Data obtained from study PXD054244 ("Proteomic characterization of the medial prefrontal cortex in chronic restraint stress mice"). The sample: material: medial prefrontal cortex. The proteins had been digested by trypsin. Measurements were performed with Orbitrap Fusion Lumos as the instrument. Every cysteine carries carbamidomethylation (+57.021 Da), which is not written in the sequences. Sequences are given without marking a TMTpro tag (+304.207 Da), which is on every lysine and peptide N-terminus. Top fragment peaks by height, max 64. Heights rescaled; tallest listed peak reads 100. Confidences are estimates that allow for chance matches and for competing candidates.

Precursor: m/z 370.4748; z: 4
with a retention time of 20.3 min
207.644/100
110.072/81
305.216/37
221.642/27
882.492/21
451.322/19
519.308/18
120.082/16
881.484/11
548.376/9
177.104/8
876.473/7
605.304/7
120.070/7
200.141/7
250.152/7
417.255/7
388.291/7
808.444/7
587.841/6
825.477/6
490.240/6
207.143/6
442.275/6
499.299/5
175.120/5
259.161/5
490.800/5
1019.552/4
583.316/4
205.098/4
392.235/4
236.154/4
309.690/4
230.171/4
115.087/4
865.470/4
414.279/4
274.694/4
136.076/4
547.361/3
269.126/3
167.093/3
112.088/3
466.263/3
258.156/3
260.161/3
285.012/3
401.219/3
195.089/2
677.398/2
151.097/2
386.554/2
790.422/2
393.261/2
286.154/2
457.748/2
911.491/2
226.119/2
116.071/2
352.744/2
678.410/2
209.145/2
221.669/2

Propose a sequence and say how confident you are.
HGFERPK, 99%

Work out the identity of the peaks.
H immonium = 110.072, whole tag = 305.216, b1(2+) = 221.642, y1 = 451.322, y6(2+) = 519.308, F immonium = 120.082, y2 = 548.376, b2(2+) = 250.152, internal GFER = 490.240, b1 = 442.275, b2 = 499.299, y5(2+) = 490.800, a1 = 414.279, y2(2+) = 274.694, R-NH3 immonium = 112.088, b5(2+) = 466.263, b5-NH3(2+) = 457.748, y3(2+) = 352.744